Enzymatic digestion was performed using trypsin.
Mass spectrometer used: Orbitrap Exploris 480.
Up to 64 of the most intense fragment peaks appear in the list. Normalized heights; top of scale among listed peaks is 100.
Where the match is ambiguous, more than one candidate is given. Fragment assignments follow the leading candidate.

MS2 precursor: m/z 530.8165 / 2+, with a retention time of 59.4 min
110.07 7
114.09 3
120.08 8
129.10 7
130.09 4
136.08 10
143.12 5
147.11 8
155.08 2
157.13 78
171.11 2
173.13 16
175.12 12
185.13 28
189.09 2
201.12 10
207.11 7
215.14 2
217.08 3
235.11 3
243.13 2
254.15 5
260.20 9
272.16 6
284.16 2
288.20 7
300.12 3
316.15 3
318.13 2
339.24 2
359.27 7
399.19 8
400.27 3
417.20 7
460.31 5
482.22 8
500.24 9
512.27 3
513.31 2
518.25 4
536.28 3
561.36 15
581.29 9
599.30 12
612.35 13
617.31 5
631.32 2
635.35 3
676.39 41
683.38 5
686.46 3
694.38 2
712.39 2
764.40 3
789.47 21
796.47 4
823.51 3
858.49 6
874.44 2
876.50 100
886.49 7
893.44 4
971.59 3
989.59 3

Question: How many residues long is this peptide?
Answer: The peptide is 10 residues long.

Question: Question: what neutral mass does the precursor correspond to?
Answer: 1059.618 Da. Working: subtract the proton mass 1.00728 from the m/z, then multiply by 2.

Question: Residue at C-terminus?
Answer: It is lysine (K).

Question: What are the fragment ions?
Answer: y1 +K at 147.11; y2 +L at 260.20; y3 +V at 359.27; y4 +T at 460.31; y5 +T at 561.36; y6 +D at 676.39; y7 +L at 789.47; y8 +S at 876.50; y9 +L at 989.59; b2 +AL at 185.13; b3 +S at 272.16; y1-18 at 129.10; y1-17 at 130.09; y8-18 at 858.49; y9-18 at 971.59; b3-18 at 254.15; a2 at 157.13; LS-28 internal at 173.13; DT-28 internal at 189.09; LS internal at 201.12; DT internal at 217.08; DTT-18 internal at 300.12; SLD internal at 316.15; DTT internal at 318.13; SLDT internal at 417.20

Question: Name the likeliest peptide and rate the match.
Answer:
#1 ALSLDTTVLK, firm